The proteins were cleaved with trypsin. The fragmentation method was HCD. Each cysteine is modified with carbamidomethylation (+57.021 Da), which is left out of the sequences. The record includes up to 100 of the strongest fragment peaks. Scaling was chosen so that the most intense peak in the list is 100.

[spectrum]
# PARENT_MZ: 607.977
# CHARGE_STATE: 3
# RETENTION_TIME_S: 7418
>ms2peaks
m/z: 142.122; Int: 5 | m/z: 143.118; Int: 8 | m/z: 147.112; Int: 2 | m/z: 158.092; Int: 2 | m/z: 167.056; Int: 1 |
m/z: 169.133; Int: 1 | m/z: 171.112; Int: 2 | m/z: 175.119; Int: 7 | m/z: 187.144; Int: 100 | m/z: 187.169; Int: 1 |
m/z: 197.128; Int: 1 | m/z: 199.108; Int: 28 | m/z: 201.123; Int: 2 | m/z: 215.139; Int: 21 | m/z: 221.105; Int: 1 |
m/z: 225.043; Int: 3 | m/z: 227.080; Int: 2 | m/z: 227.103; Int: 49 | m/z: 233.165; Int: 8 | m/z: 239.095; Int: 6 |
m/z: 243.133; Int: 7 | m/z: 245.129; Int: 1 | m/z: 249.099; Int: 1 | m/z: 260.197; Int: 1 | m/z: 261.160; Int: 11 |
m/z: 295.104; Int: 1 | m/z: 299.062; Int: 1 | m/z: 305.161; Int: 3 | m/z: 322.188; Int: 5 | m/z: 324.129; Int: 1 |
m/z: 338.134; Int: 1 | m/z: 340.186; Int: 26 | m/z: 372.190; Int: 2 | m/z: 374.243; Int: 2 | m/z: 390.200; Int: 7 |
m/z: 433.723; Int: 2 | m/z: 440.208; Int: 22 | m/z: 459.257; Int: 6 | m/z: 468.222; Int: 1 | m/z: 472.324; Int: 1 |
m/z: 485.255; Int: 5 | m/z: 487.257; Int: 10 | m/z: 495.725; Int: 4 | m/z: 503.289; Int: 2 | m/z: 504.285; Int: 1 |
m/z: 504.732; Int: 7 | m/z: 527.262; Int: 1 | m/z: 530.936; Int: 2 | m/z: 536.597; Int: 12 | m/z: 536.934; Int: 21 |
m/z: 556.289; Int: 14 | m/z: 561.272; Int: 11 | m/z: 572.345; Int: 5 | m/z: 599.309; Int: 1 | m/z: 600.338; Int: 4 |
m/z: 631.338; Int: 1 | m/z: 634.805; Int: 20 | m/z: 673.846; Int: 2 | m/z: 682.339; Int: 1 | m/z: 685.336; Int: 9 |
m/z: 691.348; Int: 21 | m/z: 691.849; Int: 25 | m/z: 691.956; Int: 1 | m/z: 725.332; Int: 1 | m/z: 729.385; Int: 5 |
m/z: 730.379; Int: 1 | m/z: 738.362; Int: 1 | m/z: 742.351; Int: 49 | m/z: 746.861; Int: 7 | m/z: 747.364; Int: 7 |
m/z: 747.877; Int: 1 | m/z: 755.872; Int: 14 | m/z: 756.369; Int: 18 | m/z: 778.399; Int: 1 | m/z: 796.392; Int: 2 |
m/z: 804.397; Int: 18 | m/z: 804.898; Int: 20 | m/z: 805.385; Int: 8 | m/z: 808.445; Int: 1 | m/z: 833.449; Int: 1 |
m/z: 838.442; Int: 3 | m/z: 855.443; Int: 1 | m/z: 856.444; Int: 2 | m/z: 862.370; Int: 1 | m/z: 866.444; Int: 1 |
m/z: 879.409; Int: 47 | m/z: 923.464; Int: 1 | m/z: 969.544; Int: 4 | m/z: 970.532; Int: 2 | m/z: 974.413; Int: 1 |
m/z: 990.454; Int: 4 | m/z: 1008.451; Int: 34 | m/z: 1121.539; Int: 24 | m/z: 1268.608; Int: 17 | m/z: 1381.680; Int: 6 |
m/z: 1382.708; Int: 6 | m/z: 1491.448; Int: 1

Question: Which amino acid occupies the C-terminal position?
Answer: Arginine, symbol R.

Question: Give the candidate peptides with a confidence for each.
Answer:
#1 TIPELFLEHGEAYFR, very high

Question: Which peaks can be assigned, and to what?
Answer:
ion	m/z
y1-NH3	158.092
y1	175.119
a2	187.144
b2-H2O	197.128
int. PE-CO	199.108
b2	215.139
int. PE	227.103
int. LF-CO	233.165
y3 2+	243.133
int. LF	261.160
y2-NH3	305.161
y2	322.188
int. EHG	324.129
int. IPE	340.186
int. ELF-H2O	372.190
int. LFL	374.243
int. ELF	390.200
y7 2+	440.208
y3-NH3	468.222
y3	485.255
int. PELF	487.257
y8-H2O 2+	495.725
int. ELFL	503.289
y8 2+	504.732
int. FLEH	527.262
y13 3+	536.597
y13 3+ isotope	536.934
y4	556.289
y9 2+	561.272
int. PELFL	600.338
y10 2+	634.805
y11-H2O 2+	682.339
y5	685.336
y11 2+	691.348
y11 2+ isotope	691.849
y6-NH3	725.332
int. PELFLE	729.385
y6	742.351
y12-H2O 2+	746.861
y12-NH3 2+	747.364
y12 2+	755.872
y12 2+ isotope	756.369
y13 2+	804.397
y13 2+ isotope	804.898
y7	879.409
y8-H2O	990.454
y8	1008.451
y9	1121.539
y10	1268.608
y11	1381.680